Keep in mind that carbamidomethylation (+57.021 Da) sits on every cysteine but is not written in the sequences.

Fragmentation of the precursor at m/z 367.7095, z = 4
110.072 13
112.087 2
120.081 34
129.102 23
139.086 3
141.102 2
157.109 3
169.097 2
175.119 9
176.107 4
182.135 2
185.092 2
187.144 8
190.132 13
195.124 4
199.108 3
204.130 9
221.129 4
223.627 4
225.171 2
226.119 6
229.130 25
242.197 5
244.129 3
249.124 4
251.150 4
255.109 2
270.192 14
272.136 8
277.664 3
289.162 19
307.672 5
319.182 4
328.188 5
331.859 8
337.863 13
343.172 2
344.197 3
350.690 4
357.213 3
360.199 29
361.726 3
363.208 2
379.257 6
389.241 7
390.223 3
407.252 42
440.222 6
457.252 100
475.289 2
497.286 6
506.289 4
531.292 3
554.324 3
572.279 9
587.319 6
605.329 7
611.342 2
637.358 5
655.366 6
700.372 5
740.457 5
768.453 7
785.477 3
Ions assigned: H immonium at 110.072, R-NH3 immonium at 112.087, F immonium at 120.081, internal-PA-CO at 141.102, y1-H2O at 157.109, internal-PA at 169.097, y1 at 175.119, b3-H2O++ at 195.124, b3++ at 204.130, internal-FT-CO at 221.129, y4++ at 229.130, a2 at 242.197, internal-KD at 244.129, internal-FT at 249.124, internal-LH at 251.150, b2 at 270.192, y2-NH3 at 272.136, b4++ at 277.664, y2 at 289.162, b5-H2O++ at 319.182, b5++ at 328.188, b8+++ at 337.863, y3-NH3 at 343.172, y6++ at 350.690, internal-IKD at 357.213, y3 at 360.199, p-H2O++++ at 363.208, a3 at 379.257, b3-H2O at 389.241, b3-NH3 at 390.223, b3 at 407.252, y4-NH3 at 440.222, y4 at 457.252, b8-H2O++ at 497.286, b8++ at 506.289, y9++ at 531.292, b4 at 554.324, y5 at 572.279, b5-H2O at 637.358, b5 at 655.366, y6 at 700.372, a6 at 740.457, b6 at 768.453
Candidate peptides: {"RLHFTIKDPANR": 0.99}
PTMs: none
Bond coverage: 10 of 11

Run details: The sample analysed here came from Homo sapiens. Fragmentation by HCD.